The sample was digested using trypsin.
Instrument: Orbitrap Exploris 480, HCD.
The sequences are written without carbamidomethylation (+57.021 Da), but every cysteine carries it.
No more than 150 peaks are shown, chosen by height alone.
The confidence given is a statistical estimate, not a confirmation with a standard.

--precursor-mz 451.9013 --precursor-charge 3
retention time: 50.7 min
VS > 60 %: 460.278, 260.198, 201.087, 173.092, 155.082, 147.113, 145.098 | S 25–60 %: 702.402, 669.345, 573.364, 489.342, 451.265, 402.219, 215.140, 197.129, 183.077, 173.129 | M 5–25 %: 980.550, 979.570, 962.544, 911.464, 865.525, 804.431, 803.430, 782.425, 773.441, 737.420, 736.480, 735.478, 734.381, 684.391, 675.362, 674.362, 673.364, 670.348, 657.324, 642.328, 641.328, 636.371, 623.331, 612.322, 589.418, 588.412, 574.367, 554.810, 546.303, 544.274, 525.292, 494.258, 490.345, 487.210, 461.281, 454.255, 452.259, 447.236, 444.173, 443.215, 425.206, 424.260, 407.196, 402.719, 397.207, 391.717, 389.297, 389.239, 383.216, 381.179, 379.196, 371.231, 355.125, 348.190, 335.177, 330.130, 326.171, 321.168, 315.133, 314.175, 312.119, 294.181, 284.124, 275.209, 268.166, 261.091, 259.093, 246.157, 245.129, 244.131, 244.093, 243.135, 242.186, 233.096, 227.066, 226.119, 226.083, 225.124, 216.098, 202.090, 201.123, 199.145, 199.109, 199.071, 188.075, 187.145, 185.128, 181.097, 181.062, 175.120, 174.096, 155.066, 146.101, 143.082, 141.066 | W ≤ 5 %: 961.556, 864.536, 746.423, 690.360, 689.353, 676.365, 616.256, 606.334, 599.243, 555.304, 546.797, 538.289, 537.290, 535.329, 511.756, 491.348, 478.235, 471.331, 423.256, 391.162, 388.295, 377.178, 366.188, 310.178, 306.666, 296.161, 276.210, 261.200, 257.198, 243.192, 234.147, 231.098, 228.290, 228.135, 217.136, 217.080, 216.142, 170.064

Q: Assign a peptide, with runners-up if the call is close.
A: ELAEELGSAAHAR
P(correct): 90%

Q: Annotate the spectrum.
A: 215.140 = a2; 669.345 = y7; 314.175 = b3; 335.177 = y7²⁺; 782.425 = y8; 175.120 = y1; 425.206 = b4-H2O; 454.255 = y4; 225.124 = b2-H2O; 243.135 = b2; 670.348 = y7 M+1; 612.322 = y6; 383.216 = y3; 525.292 = y5; 443.215 = b4; 447.236 = y9-H2O²⁺; 246.157 = y2; 326.171 = y7-H2O²⁺; 391.717 = y8²⁺; 911.464 = y9; 306.666 = y6²⁺; 296.161 = b3-H2O; 216.142 = a2 M+1; 511.756 = y10-H2O²⁺; 366.188 = y3-NH3
Further peaks fit a co-eluting peptide: TAAENEFVTLKK, charge 3, m/z 450.91; its peaks: 147.113 = y1; 173.092 = b2; 244.131 = b3; 275.209 = y2; 388.295 = y3; 489.342 = y4; 588.412 = y5; 616.256 = b6; 735.478 = y6